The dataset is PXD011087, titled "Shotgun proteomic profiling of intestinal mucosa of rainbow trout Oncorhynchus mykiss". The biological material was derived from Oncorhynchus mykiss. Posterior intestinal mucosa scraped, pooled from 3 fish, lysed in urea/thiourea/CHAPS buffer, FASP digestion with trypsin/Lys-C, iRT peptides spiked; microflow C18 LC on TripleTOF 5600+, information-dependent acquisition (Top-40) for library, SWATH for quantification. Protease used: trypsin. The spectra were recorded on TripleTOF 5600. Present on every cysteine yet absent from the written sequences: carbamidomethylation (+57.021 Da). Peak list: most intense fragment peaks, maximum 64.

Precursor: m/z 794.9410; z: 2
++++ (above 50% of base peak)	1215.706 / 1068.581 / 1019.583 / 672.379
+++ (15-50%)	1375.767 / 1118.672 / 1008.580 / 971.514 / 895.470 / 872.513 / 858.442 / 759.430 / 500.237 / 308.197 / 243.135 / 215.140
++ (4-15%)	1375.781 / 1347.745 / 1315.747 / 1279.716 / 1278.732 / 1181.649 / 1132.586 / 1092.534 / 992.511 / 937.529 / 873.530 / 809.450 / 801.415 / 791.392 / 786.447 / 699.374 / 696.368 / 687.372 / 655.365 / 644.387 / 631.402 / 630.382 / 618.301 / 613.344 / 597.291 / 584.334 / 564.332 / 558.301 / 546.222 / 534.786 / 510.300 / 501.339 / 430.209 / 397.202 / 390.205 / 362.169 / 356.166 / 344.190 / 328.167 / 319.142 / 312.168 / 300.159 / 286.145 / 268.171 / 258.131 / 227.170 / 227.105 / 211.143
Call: EIMPVFLEEVVKR
ID confidence: very high, 99%
Competing matches: n/a
Modifications: none; Theoretical neutral mass: 1587.8695 Da; Intensity explained: 34%; Residues the ladder does not order: E1-I2, E9-R13
Peak assignments:
215.140: a_2
243.135: b_2
328.167: MPV internal
356.166: b_3-18
510.300: y_8(2+)
630.382: y_5
699.374: b_12-17(2+)
759.430: y_6
872.513: y_7
1019.583: y_8
1118.672: y_9
1215.706: y_10